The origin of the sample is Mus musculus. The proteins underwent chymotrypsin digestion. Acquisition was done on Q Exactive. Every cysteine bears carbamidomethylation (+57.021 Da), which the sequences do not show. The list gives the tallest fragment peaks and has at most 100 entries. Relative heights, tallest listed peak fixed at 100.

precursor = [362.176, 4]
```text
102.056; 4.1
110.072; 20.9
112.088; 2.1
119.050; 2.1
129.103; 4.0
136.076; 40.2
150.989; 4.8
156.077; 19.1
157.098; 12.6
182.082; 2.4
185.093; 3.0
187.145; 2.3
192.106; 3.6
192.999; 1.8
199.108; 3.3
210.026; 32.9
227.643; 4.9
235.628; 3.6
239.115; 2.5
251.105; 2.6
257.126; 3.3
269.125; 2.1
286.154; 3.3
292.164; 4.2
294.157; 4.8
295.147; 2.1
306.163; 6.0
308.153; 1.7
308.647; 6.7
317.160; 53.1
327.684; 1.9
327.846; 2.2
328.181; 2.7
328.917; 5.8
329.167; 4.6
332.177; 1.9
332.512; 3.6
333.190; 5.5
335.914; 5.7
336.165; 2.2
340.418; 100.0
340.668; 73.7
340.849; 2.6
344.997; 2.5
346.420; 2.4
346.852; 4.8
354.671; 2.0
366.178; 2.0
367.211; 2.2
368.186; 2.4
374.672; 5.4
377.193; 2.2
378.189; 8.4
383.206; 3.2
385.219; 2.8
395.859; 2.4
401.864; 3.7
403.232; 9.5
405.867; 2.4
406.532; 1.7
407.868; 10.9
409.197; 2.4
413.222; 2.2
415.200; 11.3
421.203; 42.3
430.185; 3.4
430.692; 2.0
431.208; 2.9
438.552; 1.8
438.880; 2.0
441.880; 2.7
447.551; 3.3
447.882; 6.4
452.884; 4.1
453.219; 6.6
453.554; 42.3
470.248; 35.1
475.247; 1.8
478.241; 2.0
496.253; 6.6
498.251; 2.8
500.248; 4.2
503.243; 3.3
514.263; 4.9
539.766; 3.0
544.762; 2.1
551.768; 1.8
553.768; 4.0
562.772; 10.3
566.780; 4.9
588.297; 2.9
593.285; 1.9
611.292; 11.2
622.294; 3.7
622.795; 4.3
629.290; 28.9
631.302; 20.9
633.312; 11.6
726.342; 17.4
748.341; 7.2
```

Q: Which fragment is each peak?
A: y1 +H at 156.08, y2 +T at 257.13, y3 +R at 413.22, y4 +G at 470.25, y4^2 at 235.63, y5 +Y at 633.31, y5^2 at 317.16, y6 +D at 748.34, y6^2 at 374.67, y9^2 +RVE at 566.78, y9^3 at 378.19, y10^2 +E at 631.30, y10^3 at 421.20, y11^3 +P at 453.55, y11^4 at 340.42, b2 +SP at 185.09, y2-H2O at 239.12, y4-NH3 at 453.22, y5-H2O^2 at 308.15, y5-NH3^2 at 308.65, y7-H2O^2 at 430.19, y10-H2O^2 at 622.29, a2 at 157.10, int ER at 286.15, int ERV-H2O at 367.21, int YGR at 377.19, int PER at 383.21, int ERV at 385.22, int YGRT at 478.24, int RVED at 500.25, int ERVE at 514.26, int PERVED at 726.34, Imm-E at 102.06, Imm-H at 110.07, Imm-R-NH3 at 112.09, Imm-Y at 136.08, y11^4 iso1 at 340.67, y10-H2O^2 iso1 at 622.80

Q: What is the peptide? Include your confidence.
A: SPERVEDYGRTH, probability 0.99